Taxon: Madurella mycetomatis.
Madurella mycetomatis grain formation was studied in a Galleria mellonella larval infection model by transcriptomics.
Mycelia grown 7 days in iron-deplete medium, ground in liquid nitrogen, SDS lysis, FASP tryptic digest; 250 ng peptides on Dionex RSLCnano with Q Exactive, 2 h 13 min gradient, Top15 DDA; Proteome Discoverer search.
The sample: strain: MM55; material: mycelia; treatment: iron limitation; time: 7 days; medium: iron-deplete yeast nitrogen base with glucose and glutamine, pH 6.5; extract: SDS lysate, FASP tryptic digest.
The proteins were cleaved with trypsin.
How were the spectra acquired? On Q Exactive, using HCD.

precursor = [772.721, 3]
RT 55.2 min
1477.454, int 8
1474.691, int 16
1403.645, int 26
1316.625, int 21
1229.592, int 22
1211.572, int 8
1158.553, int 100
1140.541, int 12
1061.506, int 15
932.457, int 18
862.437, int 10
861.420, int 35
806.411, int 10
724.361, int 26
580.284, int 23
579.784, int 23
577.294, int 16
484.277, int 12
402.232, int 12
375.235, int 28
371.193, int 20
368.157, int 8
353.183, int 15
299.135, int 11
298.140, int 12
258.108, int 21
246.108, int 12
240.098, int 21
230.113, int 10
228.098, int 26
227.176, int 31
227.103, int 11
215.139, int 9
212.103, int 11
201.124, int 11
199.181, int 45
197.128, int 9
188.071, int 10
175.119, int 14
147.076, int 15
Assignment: LLEQLSSAASSAPEAHFSDLSR
Conf.: very strong
PTMs: none
Bond coverage: 14 of 21
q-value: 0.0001
From protein: General negative regulator of transcription subunit 1 (MMYC01_209774, A0A175VRD1)
Order not shown by the fragments: E3-Q4, L5-A8, S18-D19, L20-S21
Assignments: 175.119 [y1], 375.235 [y3], 577.294 [y5], 724.361 [y6], 861.420 [y7], 932.457 [y8], 1061.506 [y9], 1158.553 [y10], 579.784 [y10 2+], 1229.592 [y11], 1316.625 [y12], 1403.645 [y13], 1474.691 [y14], 227.176 [b2], 484.277 [b4], 1140.541 [y10-H2O], 1211.572 [y11-H2O], 199.181 [a2], 201.124 [int. LS], 212.103 [int. SAA-H2O], 227.103 [int. PE], 228.098 [int. SSA-H2O], 230.113 [int. SAA], 240.098 [int. EQ-H2O], 246.108 [int. SSA], 258.108 [int. EQ], 298.140 [int. APE], 353.183 [int. LEQ-H2O], 371.193 [int. LEQ], 580.284 [y10 2+ M+1]